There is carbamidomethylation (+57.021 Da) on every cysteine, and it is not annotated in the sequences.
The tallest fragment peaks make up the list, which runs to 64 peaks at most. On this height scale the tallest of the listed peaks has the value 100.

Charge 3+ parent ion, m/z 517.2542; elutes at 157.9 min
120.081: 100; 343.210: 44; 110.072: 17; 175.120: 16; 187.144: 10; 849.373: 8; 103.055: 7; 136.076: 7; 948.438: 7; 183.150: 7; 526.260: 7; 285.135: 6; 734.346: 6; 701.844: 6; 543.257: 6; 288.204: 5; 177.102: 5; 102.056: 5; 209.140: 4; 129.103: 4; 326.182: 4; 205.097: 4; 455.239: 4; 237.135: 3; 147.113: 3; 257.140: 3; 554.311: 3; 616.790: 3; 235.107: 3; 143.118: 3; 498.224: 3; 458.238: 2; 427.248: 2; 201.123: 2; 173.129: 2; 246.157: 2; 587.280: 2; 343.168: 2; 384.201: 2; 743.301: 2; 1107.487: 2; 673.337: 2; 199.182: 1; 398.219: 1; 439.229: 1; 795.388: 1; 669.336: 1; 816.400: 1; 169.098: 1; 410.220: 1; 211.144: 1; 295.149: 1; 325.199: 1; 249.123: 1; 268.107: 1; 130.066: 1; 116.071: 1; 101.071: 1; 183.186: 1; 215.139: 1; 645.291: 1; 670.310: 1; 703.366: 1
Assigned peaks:
102.06,E immonium
110.07,H immonium
120.08,F immonium
169.10,int. PA
175.12,y(1)
177.10,a(2)
205.10,b(2)
209.14,int. HV-CO
237.14,int. HV
246.16,y(2)
285.14,y(5)-H2O++
325.20,y(3)-H2O
326.18,y(3)-NH3
343.21,y(3)
384.20,int. FHV
398.22,int. LFH
455.24,int. GLFH
458.24,y(4)
543.26,y(9)++
587.28,y(5)
616.79,y(10)++
673.34,y(11)++
701.84,y(12)++
734.35,y(6)
816.40,b(7)
849.37,y(7)
948.44,y(8)
Candidate: FGLFHVDFEDPAR
Estimated confidence: 0.99
Error: +3.0 ppm | Share of listed intensity explained: 73% | Backbone bonds with an ion: 12 of 12 | From protein: Cytosolic beta-glucosidase (GBA3, Q9H227) | Measured neutral mass: 1548.741 Da | Stretches of unproven order: none

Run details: Organism: Homo sapiens. Protease used: trypsin. Peptides were fragmented with HCD.